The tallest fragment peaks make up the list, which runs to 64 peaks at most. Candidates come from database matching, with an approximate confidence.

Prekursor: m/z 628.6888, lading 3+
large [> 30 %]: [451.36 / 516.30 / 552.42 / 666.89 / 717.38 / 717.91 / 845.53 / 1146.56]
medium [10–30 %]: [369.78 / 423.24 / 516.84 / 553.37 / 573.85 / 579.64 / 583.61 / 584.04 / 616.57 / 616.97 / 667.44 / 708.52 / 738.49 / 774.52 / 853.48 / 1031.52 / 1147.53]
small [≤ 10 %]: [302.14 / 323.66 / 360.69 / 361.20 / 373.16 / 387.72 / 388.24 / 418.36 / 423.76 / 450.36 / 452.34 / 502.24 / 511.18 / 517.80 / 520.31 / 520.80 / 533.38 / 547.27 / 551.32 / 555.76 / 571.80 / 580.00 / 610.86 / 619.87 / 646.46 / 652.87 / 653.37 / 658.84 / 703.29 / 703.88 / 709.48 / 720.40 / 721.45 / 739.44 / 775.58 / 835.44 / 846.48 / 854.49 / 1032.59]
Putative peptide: [TMTpro]-EVLQAWDWTK[TMTpro] (0.99)
Modified residues: a TMTpro tag on the N-terminus and a TMTpro tag on K10; Chemical formula: C76[13C]14H136N16[15N]4O23; Calculated monoisotopic mass: 1883.0438 Da; Precursor mass error: +0.4 ppm; Share of listed intensity explained: 68%; Backbone bonds with an ion: 8 of 9; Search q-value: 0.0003; Protein match: Putative integral membrane protein (KY5_4295c, A0A291QCX0); Residues: 149-158; Organism: Streptomyces formicae; Neutral mass: 1883.045 Da
Peak labels: y1+ +K[TMTpro] (451.36), y2+ +T (552.42), y3+ +W (738.49), y3++ (369.78), y4+ +D (853.48), y5++ +W (520.31), y6++ +A (555.76), y7++ +Q (619.87), b2+ +[TMTpro]-EV (533.38), b3+ +L (646.46), b4+ +Q (774.52), b5+ +A (845.53), b5++ (423.24), b6+ +W (1031.52), b6++ (516.30), b7+ +D (1146.56), b7++ (573.85), b8++ +W (666.89), b9++ +T (717.38), y3-H2O+ (720.40), y4-H2O+ (835.44), y7-H2O++ (610.86), b9-H2O++ (708.52), y1+ 13C (452.34), y2+ 13C (553.37), y3+ 13C (739.44), b4+ 13C (775.58), b5+ 13C (846.48), y4+ 13C (854.49), b6+ 13C (1032.59), b7+ 13C (1147.53)

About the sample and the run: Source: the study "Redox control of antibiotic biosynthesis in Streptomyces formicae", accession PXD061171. Sample source (organism): Streptomyces formicae. Sample conditions: material: whole-cell biomass; medium: SFM agar; time: 5 days growth. Proteolysis was carried out with trypsin. Recorded with CID fragmentation (instrument: Orbitrap Eclipse). Fragment m/z values are accurate only to about 0.5.